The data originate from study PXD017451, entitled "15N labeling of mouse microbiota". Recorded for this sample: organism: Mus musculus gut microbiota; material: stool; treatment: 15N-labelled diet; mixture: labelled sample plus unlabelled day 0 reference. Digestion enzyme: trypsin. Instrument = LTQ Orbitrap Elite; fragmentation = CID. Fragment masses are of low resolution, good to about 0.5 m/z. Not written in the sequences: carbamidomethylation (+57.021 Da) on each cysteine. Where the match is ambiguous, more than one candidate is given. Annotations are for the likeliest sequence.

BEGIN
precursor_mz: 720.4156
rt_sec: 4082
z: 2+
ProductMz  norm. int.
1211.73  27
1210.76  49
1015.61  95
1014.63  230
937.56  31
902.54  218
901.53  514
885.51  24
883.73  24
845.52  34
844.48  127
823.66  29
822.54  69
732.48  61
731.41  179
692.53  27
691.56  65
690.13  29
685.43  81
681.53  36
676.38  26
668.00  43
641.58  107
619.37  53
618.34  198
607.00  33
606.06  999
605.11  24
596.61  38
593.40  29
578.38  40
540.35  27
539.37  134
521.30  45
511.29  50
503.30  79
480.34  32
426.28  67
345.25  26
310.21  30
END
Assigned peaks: 345.25 (y3); 503.30 (y5); 618.34 (y6); 731.41 (y7); 844.48 (y8); 901.53 (y9); 1014.63 (y10); 1210.76 (y12); 606.06 (y12++); 641.58 (y13++); 426.28 (b5); 539.37 (b6); 822.54 (b9); 937.56 (b10); 310.21 (b4-NH3); 521.30 (b6-H2O); 578.38 (b7-H2O); 691.56 (b8-H2O); 511.29 (a6); 681.53 (a8); 540.35 (b6 isotope); 619.37 (y6 isotope); 692.53 (b8-H2O isotope); 732.48 (y7 isotope); 823.66 (b9 isotope); 845.52 (y8 isotope); 902.54 (y9 isotope); 1015.61 (y10 isotope); 1211.73 (y12 isotope)
Candidate: TGAPVIGLIDSAGLR
ID confidence: confident, 99%
Other possibilities: n/a
Mods: none; Calculated monoisotopic mass: 1438.8144 Da; Error: +1.6 ppm; Intensity explained: 90%; Bond coverage: 9 of 14; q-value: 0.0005